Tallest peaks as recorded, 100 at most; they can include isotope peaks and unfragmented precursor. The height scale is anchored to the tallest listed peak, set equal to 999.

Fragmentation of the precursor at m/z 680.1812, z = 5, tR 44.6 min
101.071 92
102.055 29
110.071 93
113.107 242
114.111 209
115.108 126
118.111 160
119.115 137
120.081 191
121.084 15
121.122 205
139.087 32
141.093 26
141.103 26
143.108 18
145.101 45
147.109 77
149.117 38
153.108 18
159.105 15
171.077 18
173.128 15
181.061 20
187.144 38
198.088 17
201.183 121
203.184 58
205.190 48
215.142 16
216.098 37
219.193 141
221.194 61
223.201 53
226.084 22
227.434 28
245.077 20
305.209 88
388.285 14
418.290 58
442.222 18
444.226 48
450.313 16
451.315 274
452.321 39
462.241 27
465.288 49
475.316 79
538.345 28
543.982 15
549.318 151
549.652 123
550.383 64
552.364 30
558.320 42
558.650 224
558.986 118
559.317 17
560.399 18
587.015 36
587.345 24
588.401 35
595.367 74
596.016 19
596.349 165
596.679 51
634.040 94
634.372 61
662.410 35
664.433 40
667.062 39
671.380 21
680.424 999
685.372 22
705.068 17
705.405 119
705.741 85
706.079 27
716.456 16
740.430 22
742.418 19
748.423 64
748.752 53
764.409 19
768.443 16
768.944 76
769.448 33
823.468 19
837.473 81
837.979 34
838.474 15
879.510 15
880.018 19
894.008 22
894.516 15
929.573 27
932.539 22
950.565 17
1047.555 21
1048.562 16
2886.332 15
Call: (+304.21)-LGIQTDDK(+304.21)GHIIVDEFQNTNVK(+304.21), confident
Precursor mass error: -3.6 ppm | Share of listed intensity explained: 54% | Bonds covered: 18 of 21 | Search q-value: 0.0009 | Precursor neutral mass: 3395.870 Da
Matched peaks: imm(Q) = 101.071, imm(E) = 102.055, imm(H) = 110.071, reporter ion = 113.107, reporter ion = 114.111, reporter ion = 115.108, reporter ion = 118.111, reporter ion = 119.115, reporter ion = 121.122, NT-H2O internal = 198.088, NT internal = 216.098, DE internal = 245.077, cleaved tag = 305.209, b1 = 418.290, y1 = 451.315, y1 isotope = 452.321, b2 = 475.316, y2 = 550.383, b10³⁺ = 558.650, b10³⁺ isotope = 558.986, b10³⁺ 2nd isotope = 559.317, a3 = 560.399, b3 = 588.401, b11³⁺ = 596.349, b11³⁺ isotope = 596.679, b12³⁺ = 634.040, b12³⁺ isotope = 634.372, y3 = 664.433, b13³⁺ = 667.062, b14³⁺ = 705.405, b14³⁺ isotope = 705.741, b14³⁺ 2nd isotope = 706.079, b4 = 716.456, b8²⁺ = 740.430, b15³⁺ = 748.423, b15³⁺ isotope = 748.752, TDDK(+304.21) internal = 764.409, b9²⁺ = 768.944, b9²⁺ isotope = 769.448, b10²⁺ = 837.473, b10²⁺ isotope = 837.979, b10²⁺ 2nd isotope = 838.474, y5 = 879.510, b11²⁺ = 894.008, b11²⁺ isotope = 894.516, b6 = 932.539, b12²⁺ = 950.565, b7 = 1047.555, b7 isotope = 1048.562

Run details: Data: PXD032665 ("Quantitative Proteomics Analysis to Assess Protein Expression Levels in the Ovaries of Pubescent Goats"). Derived from Capra hircus. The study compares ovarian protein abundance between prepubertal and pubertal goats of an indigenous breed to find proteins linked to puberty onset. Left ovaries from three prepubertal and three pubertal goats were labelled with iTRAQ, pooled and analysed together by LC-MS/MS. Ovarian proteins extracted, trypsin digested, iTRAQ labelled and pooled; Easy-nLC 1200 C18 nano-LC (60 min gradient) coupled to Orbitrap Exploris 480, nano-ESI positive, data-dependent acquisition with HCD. Sample details: strain: Anhui white goat; material: ovary; itraq mix: prepubertal and pubertal ovaries. The protein sample was treated with trypsin for digestion.